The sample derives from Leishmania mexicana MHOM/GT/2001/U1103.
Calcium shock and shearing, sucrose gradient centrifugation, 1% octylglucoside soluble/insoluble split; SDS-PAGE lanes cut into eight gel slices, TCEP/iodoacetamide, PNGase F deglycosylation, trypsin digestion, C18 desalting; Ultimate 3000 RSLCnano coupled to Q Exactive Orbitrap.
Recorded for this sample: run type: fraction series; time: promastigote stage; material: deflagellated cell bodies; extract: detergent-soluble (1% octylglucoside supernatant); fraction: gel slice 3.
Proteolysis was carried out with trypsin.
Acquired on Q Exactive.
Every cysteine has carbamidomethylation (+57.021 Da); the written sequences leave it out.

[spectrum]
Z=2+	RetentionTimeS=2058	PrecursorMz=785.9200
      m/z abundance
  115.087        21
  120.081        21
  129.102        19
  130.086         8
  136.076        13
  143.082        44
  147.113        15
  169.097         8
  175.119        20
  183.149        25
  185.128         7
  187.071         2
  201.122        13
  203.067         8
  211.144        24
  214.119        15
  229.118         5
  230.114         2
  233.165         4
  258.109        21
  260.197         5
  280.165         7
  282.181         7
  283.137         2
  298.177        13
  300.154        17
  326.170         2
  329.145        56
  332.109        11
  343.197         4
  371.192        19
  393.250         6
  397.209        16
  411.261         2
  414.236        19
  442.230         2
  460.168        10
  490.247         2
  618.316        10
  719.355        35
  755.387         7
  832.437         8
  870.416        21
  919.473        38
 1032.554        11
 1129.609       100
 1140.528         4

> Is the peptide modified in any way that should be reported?
No.

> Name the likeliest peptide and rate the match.
AAADLPLSITQDDIK
Certainty: secure, 99%
Not ruled out: none in contention

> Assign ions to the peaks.
147.113,y1
260.197,y2
490.247,y4
618.316,y5
719.355,y6
832.437,y7
919.473,y8
1032.554,y9
1129.609,y10
143.082,b2
214.119,b3
329.145,b4
442.230,b5
129.102,y1-H2O
130.086,y1-NH3
115.087,a2
414.236,a5
183.149,int(LP-CO)
187.071,int(AD)
201.122,int(LS)
211.144,int(LP)
229.118,int(DL)
230.114,int(TQ)
258.109,int(AAD)
280.165,int(PLS-H2O)
298.177,int(PLS)
300.154,int(ADL)
326.170,int(DLP)
343.197,int(ITQ)
371.192,int(AADL)
397.209,int(ADLP)
411.261,int(LPLS)
460.168,int(TQDD)

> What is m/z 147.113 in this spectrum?
The ion at m/z 147.113 is y1, corresponding to the last residue (K), charge 1+.

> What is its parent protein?
propionyl-CoA carboxylase (LMXM_01_0050, E9AJ91), residues 319 to 333.